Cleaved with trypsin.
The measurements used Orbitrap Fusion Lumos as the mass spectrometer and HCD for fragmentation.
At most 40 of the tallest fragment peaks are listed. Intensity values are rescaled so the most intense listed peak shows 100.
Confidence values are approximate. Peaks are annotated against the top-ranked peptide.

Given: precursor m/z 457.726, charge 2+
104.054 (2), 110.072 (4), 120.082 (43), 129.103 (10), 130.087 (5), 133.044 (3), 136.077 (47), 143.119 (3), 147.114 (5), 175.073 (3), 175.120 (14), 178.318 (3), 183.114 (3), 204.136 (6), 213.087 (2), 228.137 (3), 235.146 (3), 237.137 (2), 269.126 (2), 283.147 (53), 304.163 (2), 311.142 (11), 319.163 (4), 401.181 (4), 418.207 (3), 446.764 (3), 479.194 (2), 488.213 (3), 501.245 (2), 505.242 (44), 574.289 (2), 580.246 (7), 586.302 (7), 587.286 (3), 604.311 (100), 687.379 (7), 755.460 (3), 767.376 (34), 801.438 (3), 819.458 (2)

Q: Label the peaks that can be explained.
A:
175.120  y1
304.163  y2
418.207  y3
505.242  y4
604.311  y5
767.376  y6
311.142  b2
401.181  y3-NH3
488.213  y4-NH3
586.302  y5-H2O
587.286  y5-NH3
283.147  a2
120.082  imm(F)
136.077  imm(Y)

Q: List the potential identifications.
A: FYVSNER, 0.99